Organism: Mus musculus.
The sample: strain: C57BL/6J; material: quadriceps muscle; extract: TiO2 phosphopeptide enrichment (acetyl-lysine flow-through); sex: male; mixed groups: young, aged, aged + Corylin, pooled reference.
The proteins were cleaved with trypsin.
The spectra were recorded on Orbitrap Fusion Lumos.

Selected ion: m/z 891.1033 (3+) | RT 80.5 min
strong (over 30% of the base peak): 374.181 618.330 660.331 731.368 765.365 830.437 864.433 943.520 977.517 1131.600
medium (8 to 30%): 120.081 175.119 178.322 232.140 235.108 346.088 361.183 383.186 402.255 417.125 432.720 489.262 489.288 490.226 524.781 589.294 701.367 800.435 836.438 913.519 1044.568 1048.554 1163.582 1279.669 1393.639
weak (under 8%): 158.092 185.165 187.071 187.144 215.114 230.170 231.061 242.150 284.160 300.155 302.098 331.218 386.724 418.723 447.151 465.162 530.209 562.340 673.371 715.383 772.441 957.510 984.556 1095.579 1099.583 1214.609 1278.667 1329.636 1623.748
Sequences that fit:
1. [TMT6plex]-TASEM[Oxidation]VLADDN[Deamidated]FSTIVAAVEEGR (0.95)
Modified residues: a TMT 6/10/11-plex tag on the N-terminus, oxidation on M5 and deamidation on N11 | Elemental formula: C110[13C]4H184N27[15N]O43S | Calculated monoisotopic mass: 2670.2897 Da | Precursor error: -0.6 ppm | Cleavages seen: 21 of 22 | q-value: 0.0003 | Neutral mass: 2670.288 Da
Peaks accounted for: 120.081 Imm-F | 158.092 y1-17 | 175.119 y1 | 187.071 int(AD) | 215.114 y2-17 | 230.170 whole tag | 231.061 int(DD) | 232.140 y2 | 235.108 int(FS) | 242.150 int(VAA) | 300.155 int(LAD) | 302.098 int(ADD) | 331.218 b1 | 346.088 int(DDN[Deamidated]) | 361.183 y3 | 402.255 b2 | 417.125 int(ADDN[Deamidated]) | 465.162 int(DN[Deamidated]FS) | 489.288 b3 | 490.226 y4 | 589.294 y5 | 618.330 b4 | 660.331 y6 | 701.367 b5-64 | 731.368 y7 | 765.365 b5 | 800.435 b6-64 | 830.437 y8 | 836.438 a6 | 864.433 b6 | 913.519 b7-64 | 943.520 y9 | 977.517 b7 | 984.556 b8-64 | 1044.568 y10 | 1048.554 b8 | 1099.583 b9-64 | 1131.600 y11 | 1163.582 b9 | 1214.609 b10-64 | 1278.667 y12 | 1279.669 y12 M+1 | 1329.636 b11-64 | 1393.639 b11 | 1623.748 y15